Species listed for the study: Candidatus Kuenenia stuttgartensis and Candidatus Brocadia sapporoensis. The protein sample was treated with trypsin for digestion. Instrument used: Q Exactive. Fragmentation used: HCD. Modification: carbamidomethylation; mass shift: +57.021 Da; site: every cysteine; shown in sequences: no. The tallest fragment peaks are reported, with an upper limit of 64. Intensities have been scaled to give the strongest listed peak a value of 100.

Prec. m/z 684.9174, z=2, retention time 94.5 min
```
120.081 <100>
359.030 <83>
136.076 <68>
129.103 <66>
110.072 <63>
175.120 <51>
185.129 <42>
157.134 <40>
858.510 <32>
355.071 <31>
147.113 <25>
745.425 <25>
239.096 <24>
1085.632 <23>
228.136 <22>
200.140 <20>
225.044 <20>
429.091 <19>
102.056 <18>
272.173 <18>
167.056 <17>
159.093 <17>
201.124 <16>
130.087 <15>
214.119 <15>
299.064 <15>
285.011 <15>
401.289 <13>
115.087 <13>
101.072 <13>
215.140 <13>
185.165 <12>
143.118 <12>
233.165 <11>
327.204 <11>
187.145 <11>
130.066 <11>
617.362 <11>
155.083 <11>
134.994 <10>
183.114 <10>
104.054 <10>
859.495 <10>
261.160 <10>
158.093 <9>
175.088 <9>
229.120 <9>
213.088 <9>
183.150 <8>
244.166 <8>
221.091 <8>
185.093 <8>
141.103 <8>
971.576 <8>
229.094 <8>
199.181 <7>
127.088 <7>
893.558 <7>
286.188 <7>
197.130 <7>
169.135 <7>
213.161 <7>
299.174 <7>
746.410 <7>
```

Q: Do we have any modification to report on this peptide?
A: No reportable modification.

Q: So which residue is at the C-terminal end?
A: The residue is arginine (R).

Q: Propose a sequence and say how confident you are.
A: ALVNLLQTDLIR
ID confidence: 0.99

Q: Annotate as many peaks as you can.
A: immonium Q 101.072 | a2 157.134 | y1-NH3 158.093 | y1 175.120 | b2 185.129 | LVN internal 327.204 | y3 401.289 | y5 617.362 | y6 745.425 | y7 858.510 | y9 1085.632

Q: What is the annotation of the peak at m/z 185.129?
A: m/z 185.129 = b2; the first 2 residues (AL), charge 1+.